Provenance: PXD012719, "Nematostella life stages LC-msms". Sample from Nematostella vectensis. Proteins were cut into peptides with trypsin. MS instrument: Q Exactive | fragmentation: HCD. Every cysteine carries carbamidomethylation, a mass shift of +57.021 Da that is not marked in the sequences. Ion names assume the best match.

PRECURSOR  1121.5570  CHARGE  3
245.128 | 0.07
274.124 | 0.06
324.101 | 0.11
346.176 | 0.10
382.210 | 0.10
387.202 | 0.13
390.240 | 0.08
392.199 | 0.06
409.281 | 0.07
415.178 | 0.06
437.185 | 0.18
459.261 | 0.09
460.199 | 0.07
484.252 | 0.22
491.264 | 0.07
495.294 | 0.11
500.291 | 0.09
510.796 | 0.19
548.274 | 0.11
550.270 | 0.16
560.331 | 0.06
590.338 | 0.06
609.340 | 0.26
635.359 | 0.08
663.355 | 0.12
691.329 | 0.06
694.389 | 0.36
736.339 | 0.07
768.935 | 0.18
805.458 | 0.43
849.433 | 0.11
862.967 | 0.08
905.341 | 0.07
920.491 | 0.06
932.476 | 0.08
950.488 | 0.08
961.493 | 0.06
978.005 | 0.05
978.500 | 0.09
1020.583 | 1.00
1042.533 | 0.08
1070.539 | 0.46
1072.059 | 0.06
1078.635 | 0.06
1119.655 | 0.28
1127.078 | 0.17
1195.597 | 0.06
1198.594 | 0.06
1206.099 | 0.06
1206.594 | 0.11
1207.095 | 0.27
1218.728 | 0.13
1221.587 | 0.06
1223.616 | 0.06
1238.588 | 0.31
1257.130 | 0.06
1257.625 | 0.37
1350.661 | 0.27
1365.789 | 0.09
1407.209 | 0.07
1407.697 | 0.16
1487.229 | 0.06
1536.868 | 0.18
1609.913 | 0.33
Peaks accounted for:
* 387.202 = y3
* 484.252 = y4
* 694.389 = y6
* 1020.583 = y9
* 510.796 = y9(2+)
* 1119.655 = y10
* 560.331 = y10(2+)
* 1218.728 = y11
* 1365.789 = y12
* 1609.913 = y14
* 805.458 = y14(2+)
* 862.967 = y15(2+)
* 920.491 = y16(2+)
* 978.005 = y17(2+)
* 1070.539 = y19(2+)
* 1127.078 = y20(2+)
* 1207.095 = y21(2+)
* 1257.625 = y22(2+)
* 1350.661 = y23(2+)
* 1407.209 = y24(2+)
* 1487.229 = y25(2+)
* 390.240 = b3
* 550.270 = b4
* 663.355 = b5
* 849.433 = b6
* 950.488 = b7
* 1198.594 = y21-17(2+)
* 932.476 = b7-18
* 635.359 = a5
* 245.128 = internal-PF
* 274.124 = internal-CL
* 324.101 = internal-YC
* 392.199 = internal-PFF
* 437.185 = internal-LYC
* 460.199 = internal-CLW
* 491.264 = internal-PFFV
* 590.338 = internal-PFFVV
* 978.500 = y17(2+) isotope
Plausible peptides:
- LLYCLWTCLGQDDDPFFVVPTKPLPPDR (confident)
Chemical formula: C156H232N36O43S2 | Monoisotopic mass: 3361.6515 Da | Error: -0.7 ppm | Intensity explained: 71% | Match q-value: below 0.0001 | Stretches of unproven order: L1-Y3, G10-Q11, P15-F16, P20-K22, P23-L24, P26-R28